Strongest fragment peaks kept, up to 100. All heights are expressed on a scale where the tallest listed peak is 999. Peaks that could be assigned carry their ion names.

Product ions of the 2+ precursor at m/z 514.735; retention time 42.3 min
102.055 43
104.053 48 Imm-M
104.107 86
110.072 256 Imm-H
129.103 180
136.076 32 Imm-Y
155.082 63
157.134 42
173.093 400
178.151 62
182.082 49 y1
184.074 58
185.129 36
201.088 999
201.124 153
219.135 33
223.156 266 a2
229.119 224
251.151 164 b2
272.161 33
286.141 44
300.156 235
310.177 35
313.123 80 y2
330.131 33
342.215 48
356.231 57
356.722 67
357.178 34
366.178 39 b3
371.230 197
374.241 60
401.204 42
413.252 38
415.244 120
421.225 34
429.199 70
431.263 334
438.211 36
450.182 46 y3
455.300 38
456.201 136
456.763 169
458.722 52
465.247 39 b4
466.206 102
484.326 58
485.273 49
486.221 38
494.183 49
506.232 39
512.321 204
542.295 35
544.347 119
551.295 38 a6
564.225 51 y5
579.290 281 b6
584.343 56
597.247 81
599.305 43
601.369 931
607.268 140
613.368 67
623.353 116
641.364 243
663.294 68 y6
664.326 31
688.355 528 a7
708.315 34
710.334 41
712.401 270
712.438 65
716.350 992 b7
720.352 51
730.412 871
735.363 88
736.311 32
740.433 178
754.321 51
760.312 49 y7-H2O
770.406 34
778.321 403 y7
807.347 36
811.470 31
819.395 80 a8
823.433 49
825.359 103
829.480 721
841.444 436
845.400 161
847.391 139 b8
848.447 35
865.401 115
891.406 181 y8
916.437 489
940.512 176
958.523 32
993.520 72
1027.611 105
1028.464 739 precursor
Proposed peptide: HIDVGGHMY
Confidence: confident, 99%
PTMs: none; Matched intensity: 29%; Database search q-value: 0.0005

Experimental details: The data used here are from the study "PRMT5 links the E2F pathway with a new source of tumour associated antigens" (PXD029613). Organism: Homo sapiens. The sample: strain: HCT116; material: colon cancer cells. Was there a digestion step? No, the peptides were measured without protease treatment. Mass spectrometer used: Orbitrap Fusion Lumos.